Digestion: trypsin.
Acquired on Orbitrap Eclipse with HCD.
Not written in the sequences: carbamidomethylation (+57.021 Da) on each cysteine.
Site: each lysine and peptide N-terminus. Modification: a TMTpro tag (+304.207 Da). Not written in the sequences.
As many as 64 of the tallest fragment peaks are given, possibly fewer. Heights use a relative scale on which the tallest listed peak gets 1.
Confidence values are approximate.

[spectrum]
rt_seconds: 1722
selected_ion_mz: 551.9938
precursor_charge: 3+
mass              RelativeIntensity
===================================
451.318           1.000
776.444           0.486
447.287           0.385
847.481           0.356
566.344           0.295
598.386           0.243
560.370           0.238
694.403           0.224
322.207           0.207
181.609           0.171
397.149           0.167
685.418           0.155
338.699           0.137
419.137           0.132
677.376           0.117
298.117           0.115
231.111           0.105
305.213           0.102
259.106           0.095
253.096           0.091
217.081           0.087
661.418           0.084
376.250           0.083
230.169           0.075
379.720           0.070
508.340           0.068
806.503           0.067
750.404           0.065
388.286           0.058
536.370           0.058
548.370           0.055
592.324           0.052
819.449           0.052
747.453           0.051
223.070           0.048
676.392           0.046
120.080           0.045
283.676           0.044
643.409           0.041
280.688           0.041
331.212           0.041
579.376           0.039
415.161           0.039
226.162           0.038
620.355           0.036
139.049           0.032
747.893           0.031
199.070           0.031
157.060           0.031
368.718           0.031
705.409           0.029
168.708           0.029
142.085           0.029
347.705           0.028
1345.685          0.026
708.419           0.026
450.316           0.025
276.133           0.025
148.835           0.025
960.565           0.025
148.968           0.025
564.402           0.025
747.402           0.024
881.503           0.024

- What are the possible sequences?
  AALTDAIQDK (prob. 0.99)

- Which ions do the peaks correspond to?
  451.32 [y1+] | 776.44 [b5+] | 447.29 [b2+] | 847.48 [b6+] | 566.34 [y2+] | 560.37 [b3+] | 694.40 [y3+] | 338.70 [y3-H2O++] | 677.38 [y3-NH3+] | 305.21 [cleaved tag] | 217.08 [internal TD] | 661.42 [b4+] | 376.25 [b1+] | 676.39 [y3-H2O+] | 283.68 [y2++] | 643.41 [b4-H2O+] | 226.16 [y1++] | 199.07 [internal TD-H2O] | 347.71 [y3++] | 960.57 [b7+]